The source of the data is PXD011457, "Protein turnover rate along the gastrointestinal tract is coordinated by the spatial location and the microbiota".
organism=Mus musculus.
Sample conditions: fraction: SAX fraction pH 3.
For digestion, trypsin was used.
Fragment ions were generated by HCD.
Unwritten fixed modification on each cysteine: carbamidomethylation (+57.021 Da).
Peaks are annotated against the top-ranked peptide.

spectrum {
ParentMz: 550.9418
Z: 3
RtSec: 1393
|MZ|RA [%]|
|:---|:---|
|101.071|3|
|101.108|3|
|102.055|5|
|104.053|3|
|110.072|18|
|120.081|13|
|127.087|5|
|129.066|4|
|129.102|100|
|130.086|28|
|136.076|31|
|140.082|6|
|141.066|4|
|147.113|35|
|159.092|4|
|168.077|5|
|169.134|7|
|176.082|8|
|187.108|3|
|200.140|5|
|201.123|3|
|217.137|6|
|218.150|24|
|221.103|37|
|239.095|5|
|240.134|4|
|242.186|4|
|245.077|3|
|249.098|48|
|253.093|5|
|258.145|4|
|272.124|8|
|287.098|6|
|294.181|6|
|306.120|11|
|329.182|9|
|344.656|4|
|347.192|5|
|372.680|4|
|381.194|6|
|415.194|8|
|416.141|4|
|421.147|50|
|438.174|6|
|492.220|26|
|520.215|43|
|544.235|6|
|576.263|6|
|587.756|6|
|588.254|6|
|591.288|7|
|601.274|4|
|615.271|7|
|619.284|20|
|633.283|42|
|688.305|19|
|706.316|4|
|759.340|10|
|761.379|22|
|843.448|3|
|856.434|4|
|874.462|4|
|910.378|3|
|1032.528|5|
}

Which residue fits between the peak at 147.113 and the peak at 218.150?
Observed difference: 71.037. Matching residue: alanine (A). Residue mass: 71.037.

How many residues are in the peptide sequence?
The peptide is 17 residues long.

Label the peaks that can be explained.
147.113 is y1+ +K, 218.150 is y2+ +A, 347.192 is y3+ +E, 576.263 is y6+ +GGD, 633.283 is y7+ +G, 761.379 is y8+ +K, 381.194 is y8++, 874.462 is y9+ +I, 1032.528 is y11+ +SA, 249.098 is b2+ +[-17.0265]-QH, 306.120 is b3+ +G, 421.147 is b4+ +D, 520.215 is b5+ +V, 619.284 is b6+ +V, 706.316 is b7+ +S, 129.102 is y1-H2O+, 130.086 is y1-NH3+, 200.140 is y2-H2O+, 201.123 is y2-NH3+, 329.182 is y3-H2O+, 615.271 is y7-H2O+, 372.680 is y8-NH3++, 601.274 is b6-H2O+, 688.305 is b7-H2O+, 344.656 is b7-H2O++, 759.340 is b8-H2O+, 221.103 is a2+, 492.220 is a5+, 591.288 is a6+, 187.108 is int(VS), 240.134 is int(VSA-H2O), 242.186 is int(IK), 245.077 is int(DE), 258.145 is int(VSA), 272.124 is int(GDV), 287.098 is int(GGGD), 101.071 is immonium Q, 101.108 is immonium K, 102.055 is immonium E, 110.072 is immonium H

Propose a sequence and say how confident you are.
[-17.0265]-QHGDVVSAIKGGGDEAK
How sure: very high

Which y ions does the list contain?
y1, y2, y3, y6, y7, y8, y9 and y11.

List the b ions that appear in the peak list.
b2, b3, b4, b5, b6 and b7.